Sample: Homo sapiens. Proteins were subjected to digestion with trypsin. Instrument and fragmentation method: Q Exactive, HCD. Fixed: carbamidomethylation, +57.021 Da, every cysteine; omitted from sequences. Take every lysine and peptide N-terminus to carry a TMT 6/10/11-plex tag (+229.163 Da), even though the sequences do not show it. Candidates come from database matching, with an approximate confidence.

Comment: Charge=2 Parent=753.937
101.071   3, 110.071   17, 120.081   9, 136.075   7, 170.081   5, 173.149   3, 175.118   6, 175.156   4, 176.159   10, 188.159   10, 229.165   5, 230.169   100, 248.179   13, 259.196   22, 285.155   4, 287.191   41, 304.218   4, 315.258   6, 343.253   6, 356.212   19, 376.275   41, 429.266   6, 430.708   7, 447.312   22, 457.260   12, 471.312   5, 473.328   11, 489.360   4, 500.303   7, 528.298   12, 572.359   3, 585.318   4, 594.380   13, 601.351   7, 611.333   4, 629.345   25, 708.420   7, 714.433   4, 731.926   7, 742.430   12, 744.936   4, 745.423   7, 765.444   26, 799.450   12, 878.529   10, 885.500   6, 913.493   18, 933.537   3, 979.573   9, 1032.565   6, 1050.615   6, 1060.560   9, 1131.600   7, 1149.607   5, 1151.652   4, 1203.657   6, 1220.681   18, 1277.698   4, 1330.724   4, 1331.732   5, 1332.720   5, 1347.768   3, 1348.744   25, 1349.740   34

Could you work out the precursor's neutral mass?
1505.859 Da. Working: subtract the proton mass 1.00728 from the m/z, then multiply by 2.

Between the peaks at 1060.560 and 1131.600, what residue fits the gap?
The residue matching the gap of 71.040 is alanine (A), residue mass 71.037.

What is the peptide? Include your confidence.
IQAQENFAK (99%)

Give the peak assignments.
101.071 [Imm-Q], 120.081 [Imm-F], 230.169 [intact tag], 315.258 [a1], 343.253 [b1], 376.275 [y1], 447.312 [y2], 471.312 [b2], 594.380 [y3], 708.420 [y4], 744.936 [prec-H2O(2+)], 745.423 [prec-NH3(2+)], 799.450 [b5], 885.500 [a6], 913.493 [b6], 1032.565 [a7], 1060.560 [b7], 1131.600 [b8]

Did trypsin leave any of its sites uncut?
None.

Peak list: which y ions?
y1, y2, y3 and y4.

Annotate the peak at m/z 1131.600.
m/z 1131.600 is b8: the first 8 residues (IQAQENFA), charge 1+.